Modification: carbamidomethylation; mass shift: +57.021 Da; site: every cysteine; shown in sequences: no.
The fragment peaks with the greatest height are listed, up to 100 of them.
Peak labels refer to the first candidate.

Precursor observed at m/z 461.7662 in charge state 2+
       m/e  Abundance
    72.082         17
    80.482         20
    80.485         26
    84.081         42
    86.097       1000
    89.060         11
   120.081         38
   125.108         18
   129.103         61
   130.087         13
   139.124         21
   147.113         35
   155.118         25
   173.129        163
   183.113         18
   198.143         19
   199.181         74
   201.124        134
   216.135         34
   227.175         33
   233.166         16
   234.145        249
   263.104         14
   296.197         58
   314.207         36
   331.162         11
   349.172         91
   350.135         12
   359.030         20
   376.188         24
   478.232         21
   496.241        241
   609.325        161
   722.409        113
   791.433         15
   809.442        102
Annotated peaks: 147.113 (y1 +K), 234.145 (y2 +S), 349.172 (y3 +D), 496.241 (y4 +F), 609.325 (y5 +I), 722.409 (y6 +L), 809.442 (y7 +S), 201.124 (b2 +LS), 314.207 (b3 +L), 129.103 (y1-18), 130.087 (y1-17), 216.135 (y2-18), 331.162 (y3-18), 478.232 (y4-18), 791.433 (y7-18), 183.113 (b2-18), 296.197 (b3-18), 173.129 (a2), 199.181 (int(LI-28)), 227.175 (int(LI)), 263.104 (int(FD)), 350.135 (int(FDS)), 376.188 (int(IFD)), 84.081 (K-17 immonium), 86.097 (L/I immonium), 120.081 (F immonium)
Interpretation: LSLIFDSK
Confidence: 0.99
Not ruled out: n/a
Mods: none
Elemental formula: C43H71N9O13
Error: +0.8 ppm
Matched intensity: 94%
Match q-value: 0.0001
Order not fixed by the main ion series: none

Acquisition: Organism: Schistosoma mansoni. Proteolysis: trypsin.